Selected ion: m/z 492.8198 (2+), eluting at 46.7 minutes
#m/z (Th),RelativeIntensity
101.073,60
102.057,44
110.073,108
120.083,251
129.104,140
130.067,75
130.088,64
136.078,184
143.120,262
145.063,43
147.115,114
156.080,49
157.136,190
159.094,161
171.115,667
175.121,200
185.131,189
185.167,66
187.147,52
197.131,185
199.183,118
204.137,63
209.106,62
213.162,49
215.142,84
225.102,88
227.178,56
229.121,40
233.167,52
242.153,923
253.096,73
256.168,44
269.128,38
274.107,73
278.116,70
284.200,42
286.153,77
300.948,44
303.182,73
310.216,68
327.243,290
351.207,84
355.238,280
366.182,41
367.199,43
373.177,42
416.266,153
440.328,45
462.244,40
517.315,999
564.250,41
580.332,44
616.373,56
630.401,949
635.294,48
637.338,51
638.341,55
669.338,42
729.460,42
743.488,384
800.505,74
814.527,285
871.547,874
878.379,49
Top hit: IGALITIQR
Match confidence: 0.99
Runners-up: none
PTMs: none
Theoretical neutral mass: 983.6128 Da
Cleavages seen: 8 of 8
Order taken from the database: none
Fragment ions: imm Q 101.073; a2 143.120; int AL-CO 157.136; b2 171.115; y1 175.121; int AL 185.131; int IT-CO 187.147; int IT-H2O 197.131; int LI-CO 199.183; int IT 215.142; int LI 227.178; b3 242.153; y2-NH3 286.153; y2 303.182; a4 327.243; b4 355.238; y3 416.266; y4 517.315; y5 630.401; y6 743.488; y7 814.527; y8 871.547

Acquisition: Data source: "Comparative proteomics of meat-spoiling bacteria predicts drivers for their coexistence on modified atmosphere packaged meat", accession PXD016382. Conditions of this sample: material: bacterial cells; medium: meat simulation medium; time: exponential growth phase. Proteins were subjected to digestion with trypsin. MS/MS on Q Exactive HF-X, fragmentation by HCD.